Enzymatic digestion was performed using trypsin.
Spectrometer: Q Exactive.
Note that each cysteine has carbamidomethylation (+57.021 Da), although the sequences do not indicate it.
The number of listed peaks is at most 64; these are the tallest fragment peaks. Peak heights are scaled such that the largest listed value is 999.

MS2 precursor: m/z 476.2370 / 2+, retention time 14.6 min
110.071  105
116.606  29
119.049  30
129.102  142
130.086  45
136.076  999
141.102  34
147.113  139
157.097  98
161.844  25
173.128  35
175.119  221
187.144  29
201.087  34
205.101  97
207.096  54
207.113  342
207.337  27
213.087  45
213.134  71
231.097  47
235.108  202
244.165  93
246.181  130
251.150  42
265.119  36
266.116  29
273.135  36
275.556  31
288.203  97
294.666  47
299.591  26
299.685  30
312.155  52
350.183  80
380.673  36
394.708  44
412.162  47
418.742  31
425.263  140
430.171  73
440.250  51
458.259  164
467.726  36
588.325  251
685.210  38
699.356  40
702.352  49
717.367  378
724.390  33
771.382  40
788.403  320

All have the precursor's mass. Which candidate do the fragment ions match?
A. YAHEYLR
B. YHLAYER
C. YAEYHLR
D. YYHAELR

C, sequence YAEYHLR. The matched b and y ions number 6 for A, 3 for B, 9 for C and 4 for D.

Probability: 99%
Labelled peaks: 110.07 is H immonium, 136.08 is Y immonium, 175.12 is y1+, 201.09 is int AE, 207.11 is a2+, 235.11 is b2+, 251.15 is int HL, 288.20 is y2+, 294.67 is y4++, 350.18 is y5-H2O++, 394.71 is y6++, 412.16 is int EYH-H2O, 425.26 is y3+, 430.17 is int EYH, 467.73 is precursor-NH3++, 588.33 is y4+, 699.36 is y5-H2O+, 717.37 is y5+, 771.38 is y6-NH3+, 788.40 is y6+